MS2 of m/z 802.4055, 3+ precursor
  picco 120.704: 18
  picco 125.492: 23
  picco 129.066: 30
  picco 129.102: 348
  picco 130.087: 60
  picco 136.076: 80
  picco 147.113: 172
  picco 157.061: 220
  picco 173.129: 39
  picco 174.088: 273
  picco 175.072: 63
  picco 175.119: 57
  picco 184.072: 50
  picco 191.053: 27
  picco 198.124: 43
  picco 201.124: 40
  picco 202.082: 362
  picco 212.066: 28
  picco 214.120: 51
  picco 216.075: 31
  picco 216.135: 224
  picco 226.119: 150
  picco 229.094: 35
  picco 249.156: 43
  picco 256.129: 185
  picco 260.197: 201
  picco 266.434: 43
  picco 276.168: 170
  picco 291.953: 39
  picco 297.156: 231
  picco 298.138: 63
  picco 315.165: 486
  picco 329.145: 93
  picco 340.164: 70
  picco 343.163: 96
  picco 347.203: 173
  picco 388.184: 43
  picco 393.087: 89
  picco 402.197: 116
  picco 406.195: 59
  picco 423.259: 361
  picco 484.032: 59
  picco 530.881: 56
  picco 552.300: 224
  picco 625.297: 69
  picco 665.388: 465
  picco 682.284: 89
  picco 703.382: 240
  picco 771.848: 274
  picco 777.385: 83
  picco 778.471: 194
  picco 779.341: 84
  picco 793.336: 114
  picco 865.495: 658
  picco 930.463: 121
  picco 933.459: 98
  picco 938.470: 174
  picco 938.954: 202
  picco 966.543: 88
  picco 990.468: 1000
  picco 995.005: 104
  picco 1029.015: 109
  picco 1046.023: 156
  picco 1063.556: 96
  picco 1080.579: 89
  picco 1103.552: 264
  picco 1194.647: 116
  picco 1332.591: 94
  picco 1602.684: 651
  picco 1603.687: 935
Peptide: NSLSKPQNNNNNNTSLLEYIK
ID confidence: 99%
Alternatives: none
PTMs: none; Elemental formula: C101H165N31O37; Monoisotopic mass: 2404.1983 Da; Precursor error: -1.5 ppm; Cleavages seen: 14 of 20; Protein: Major facilitator superfamily-related transporter, putative (PF3D7_0914700, Q8I305); Taxon: Plasmodium falciparum
Peak labels:
mz,ion
129.102,y1-H2O
130.087,y1-NH3
136.076,imm(Y)
147.113,y1
174.088,a2
184.072,b2-H2O
202.082,b2
260.197,y2
297.156,b3-H2O
298.138,b3-NH3
315.165,b3
340.164,int PQN
388.184,int LEY-H2O
402.197,b4
406.195,int LEY
423.259,y3
552.300,y4
665.388,y5
682.284,int PQNNNN
778.471,y6
865.495,y7
938.470,y16(2+)
966.543,y8
1046.023,y18(2+)
1063.556,y9-NH3
1080.579,y9
1194.647,y10

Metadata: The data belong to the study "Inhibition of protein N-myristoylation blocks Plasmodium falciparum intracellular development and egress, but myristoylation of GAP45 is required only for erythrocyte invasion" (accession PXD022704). Origin (species): Plasmodium falciparum 3D7. The study tests how inhibiting N-myristoyltransferase with IMP-1002 during schizogony affects protein myristoylation in synchronized blood-stage Plasmodium falciparum. Parasites were metabolically labelled with the myristic acid analogue YnMyr for 11 hours (34 to 45 hours post-invasion) in the presence of IMP-1002 or DMSO. Labelled proteins were click-tagged, enriched on neutravidin and quantified label-free, with 3 biological replicates each injected 3 times. Sample conditions: strain: 3D7; material: schizont-stage parasites (saponin-lysed infected erythrocytes); treatment: vehicle (DMSO); time: 11 hours labelling, 34 to 45 hours post-invasion; medium: RPMI 1640 with Albumax II; extract: YnMyr-labelled proteins, neutravidin enriched. Enzymatic digestion was performed using trypsin. Measurements were performed with Q Exactive as the instrument.